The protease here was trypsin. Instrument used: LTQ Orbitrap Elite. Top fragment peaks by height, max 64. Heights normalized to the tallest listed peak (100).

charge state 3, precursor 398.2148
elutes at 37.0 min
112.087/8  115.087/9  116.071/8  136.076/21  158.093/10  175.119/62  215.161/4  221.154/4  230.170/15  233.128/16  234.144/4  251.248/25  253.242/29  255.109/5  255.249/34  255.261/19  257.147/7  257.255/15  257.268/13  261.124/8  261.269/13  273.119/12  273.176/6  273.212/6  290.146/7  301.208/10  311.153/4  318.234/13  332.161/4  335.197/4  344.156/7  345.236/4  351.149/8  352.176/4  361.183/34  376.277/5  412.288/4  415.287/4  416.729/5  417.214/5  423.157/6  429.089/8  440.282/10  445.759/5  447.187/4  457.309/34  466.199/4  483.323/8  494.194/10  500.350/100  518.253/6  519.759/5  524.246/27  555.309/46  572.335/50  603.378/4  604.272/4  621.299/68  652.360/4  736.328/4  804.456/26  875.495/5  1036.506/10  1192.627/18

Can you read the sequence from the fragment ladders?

The precursor ion at m/z 398.2148 carries charge 3+, so its neutral mass is 1191.623 Da.

y series from the C-terminal end, starting value H2O + H+ (19.018):
y1 175.119: +156.101 = R
y2 290.146: +115.027 = D
y3 361.183: +71.037 = A
y4 524.246: +163.063 = Y
y5 621.299: +97.053 = P
y6 736.328: +115.029 = D
From the final y ion to the full peptide (MH+): 456.30 = tentatively A + R, or L/I + N, or Q + V, after taking off the terminal +229.16, order unknown

b series, N-terminal end first, starting from the mass of a proton (1.007):
b1 301.208: +300.201 = A with the terminal +229.16
b2 457.309: +156.101 = R
b3 572.335: +115.026 = D

Spectrum assigned to (tmt)-ARDPYADR (calc. 1191.620 Da).

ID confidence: 0.99
Marked peaks: 112.087 [imm(R-NH3)] | 136.076 [imm(Y)] | 158.093 [y1-NH3] | 175.119 [y1] | 230.170 [intact tag] | 233.128 [PY-CO internal] | 261.124 [PY internal] | 273.119 [y2-NH3] | 273.212 [a1] | 290.146 [y2] | 301.208 [b1] | 311.153 [y5^2] | 332.161 [PYA internal] | 335.197 [b4^2] | 344.156 [y3-NH3] | 361.183 [y3] | 416.729 [b5^2] | 440.282 [b2-NH3] | 447.187 [DPYA internal] | 457.309 [b2] | 524.246 [y4] | 555.309 [b3-NH3] | 572.335 [b3] | 604.272 [y5-NH3] | 621.299 [y5] | 652.360 [b4-NH3] | 736.328 [y6] | 1192.627 [precursor]